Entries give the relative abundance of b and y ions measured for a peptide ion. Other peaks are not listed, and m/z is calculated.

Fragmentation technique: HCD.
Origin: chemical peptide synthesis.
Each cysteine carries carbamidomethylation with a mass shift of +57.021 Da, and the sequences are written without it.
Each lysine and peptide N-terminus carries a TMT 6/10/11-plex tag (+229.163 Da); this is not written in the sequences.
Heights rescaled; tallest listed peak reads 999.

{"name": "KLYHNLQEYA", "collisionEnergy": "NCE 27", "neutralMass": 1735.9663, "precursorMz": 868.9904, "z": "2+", "mass": [253.118, 510.219, 557.842, 587.428, 614.384, 678.414, 700.512, 742.935, 824.467, 863.576, 874.405, 1000.634, 1114.677, 1150.553, 1227.761], "rel": [10, 30, 300, 60, 340, 519, 30, 999, 599, 70, 30, 70, 50, 20, 40], "ion": ["y2", "y4", "b5++", "b1", "b6++", "b7++", "b2", "b8++", "b9++", "b3", "y7", "b4", "b5", "y9", "b6"]}

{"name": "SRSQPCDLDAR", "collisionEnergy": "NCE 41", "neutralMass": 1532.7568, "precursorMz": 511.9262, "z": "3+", "mass": [175.119, 237.155, 246.156, 280.671, 317.202, 344.701, 361.183, 393.227, 473.242, 474.267, 530.756, 560.335, 587.298, 589.294, 644.811, 688.394, 749.325, 846.377, 1060.504, 1061.468], "rel": [270, 50, 999, 30, 20, 40, 30, 10, 30, 80, 320, 100, 30, 60, 160, 30, 60, 100, 20, 20], "ion": ["y1", "b2++", "y2", "b3++", "b1", "b4++", "y3", "b5++", "b6++", "y4", "b7++", "b3", "b8++", "y5", "b9++", "b4", "y6", "y7", "b7", "y9"]}

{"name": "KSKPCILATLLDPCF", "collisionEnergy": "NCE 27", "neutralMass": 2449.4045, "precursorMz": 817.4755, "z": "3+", "mass": [166.086, 326.117, 423.170, 516.363, 538.197, 701.446, 757.988, 793.507, 844.031, 900.573, 957.115, 1014.628, 1143.170], "rel": [10, 90, 569, 10, 90, 20, 50, 70, 110, 180, 210, 999, 10], "ion": ["y1", "y2", "y3", "b3++", "y4", "b6++", "b7++", "b8++", "b9++", "b10++", "b11++", "b12++", "b14++"]}

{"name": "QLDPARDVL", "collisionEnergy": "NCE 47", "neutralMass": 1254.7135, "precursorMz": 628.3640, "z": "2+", "mass": [132.102, 231.170, 358.229, 455.769, 471.313, 502.298, 513.282, 573.336, 586.340, 670.388, 683.393, 754.430, 785.415], "rel": [30, 70, 619, 10, 210, 50, 30, 30, 999, 819, 20, 40, 10], "ion": ["y1", "y2", "b1", "b6++", "b2", "y4", "b7++", "y5", "b3", "y6", "b4", "b5", "y7"]}